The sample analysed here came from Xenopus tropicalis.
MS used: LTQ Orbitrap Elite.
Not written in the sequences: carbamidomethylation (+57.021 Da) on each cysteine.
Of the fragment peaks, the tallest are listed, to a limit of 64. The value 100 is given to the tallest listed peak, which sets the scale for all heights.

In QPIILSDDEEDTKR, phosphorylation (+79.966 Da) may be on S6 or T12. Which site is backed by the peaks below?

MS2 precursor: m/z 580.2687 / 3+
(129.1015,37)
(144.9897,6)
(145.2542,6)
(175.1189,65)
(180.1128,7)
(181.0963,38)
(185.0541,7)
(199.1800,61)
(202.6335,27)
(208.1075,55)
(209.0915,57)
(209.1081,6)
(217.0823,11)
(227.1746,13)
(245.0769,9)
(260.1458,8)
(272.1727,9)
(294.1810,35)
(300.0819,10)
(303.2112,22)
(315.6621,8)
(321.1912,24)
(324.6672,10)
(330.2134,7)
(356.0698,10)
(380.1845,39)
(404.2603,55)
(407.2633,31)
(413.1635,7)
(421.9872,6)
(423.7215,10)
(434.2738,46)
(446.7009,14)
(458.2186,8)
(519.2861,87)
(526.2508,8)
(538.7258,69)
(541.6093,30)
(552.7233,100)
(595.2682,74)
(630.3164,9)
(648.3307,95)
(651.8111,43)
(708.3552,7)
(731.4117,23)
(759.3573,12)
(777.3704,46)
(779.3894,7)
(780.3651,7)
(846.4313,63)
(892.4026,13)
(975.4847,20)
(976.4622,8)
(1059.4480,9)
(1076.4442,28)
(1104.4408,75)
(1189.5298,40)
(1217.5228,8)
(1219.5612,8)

S6, not T12, is consistent with y3 at 404.2603, y4 at 519.2861 and y5 at 648.3307. The modification is assigned to S6: QPIILS(+79.97)DDEEDTKR.

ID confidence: 0.99
Peak identities: {"y1": 175.1189, "int(II-CO)": 199.1800, "y3 2+": 202.6335, "b2-H2O": 208.1075, "b2-NH3": 209.0915, "b2-H2O isotope": 209.1081, "int(DT)": 217.0823, "int(II)": 227.1746, "int(DE)": 245.0769, "y4 2+": 260.1458, "y2": 303.2112, "y5-H2O 2+": 315.6621, "b3-H2O": 321.1912, "y5 2+": 324.6672, "y6-H2O 2+": 380.1845, "y3": 404.2603, "b4-H2O": 434.2738, "y7 2+": 446.7009, "y4": 519.2861, "y9-H3PO4 2+": 538.7258, "y10-H3PO4 2+": 595.2682, "y5-H2O": 630.3164, "y5": 648.3307, "y11-H3PO4 2+": 651.8111, "y12-H3PO4 2+": 708.3552, "y6-H2O": 759.3573, "y6": 777.3704, "y7": 892.4026, "y9-H3PO4": 1076.4442, "y10-H3PO4": 1189.5298}